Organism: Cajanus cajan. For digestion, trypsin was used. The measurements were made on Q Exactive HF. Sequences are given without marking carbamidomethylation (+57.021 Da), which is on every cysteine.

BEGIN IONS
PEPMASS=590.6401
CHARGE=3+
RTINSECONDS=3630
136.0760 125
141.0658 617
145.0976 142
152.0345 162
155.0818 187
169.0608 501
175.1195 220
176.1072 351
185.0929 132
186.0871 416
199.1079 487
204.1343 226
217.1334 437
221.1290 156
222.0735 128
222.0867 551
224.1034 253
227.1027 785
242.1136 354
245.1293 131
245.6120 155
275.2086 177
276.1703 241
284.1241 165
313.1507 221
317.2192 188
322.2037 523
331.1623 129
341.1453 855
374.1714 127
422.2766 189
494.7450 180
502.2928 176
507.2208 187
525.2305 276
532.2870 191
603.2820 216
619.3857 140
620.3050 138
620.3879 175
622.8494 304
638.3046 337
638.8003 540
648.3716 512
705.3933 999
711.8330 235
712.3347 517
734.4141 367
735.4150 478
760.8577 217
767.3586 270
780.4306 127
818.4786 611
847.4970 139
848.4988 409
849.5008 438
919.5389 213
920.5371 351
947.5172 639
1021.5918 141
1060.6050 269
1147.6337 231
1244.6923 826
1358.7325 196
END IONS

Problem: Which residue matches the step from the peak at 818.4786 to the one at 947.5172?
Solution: Difference 129.0386, in line with glutamate (E) (residue mass 129.0426).

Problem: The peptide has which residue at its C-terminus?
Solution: Lysine (K).

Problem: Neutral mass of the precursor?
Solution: The neutral mass is 1768.898 Da, from (m/z − 1.00728) × 3.

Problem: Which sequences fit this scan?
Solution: ANPENPSIELGPEFKK (prob. 0.99)

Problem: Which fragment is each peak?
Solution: y6 705.3933, NPE internal 341.1453, y11 1244.6923, y8 947.5172, y7 818.4786, y5 648.3716, b2-NH3 169.0608, b2 186.0871, y11^2+ 622.8494, PENPS internal 525.2305, y9 1060.6050, y10 1147.6337, y12 1358.7325, y3 422.2766, y2 275.2086, GPE internal 284.1241, PEF internal 374.1714

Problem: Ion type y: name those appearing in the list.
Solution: y2, y3, y5, y6, y7, y8, y9, y10, y11 and y12.

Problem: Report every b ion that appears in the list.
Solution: b2.

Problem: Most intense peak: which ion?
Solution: Ion y6 is the peak at m/z 705.3933: the last 6 residues (GPEFKK), charge 1+.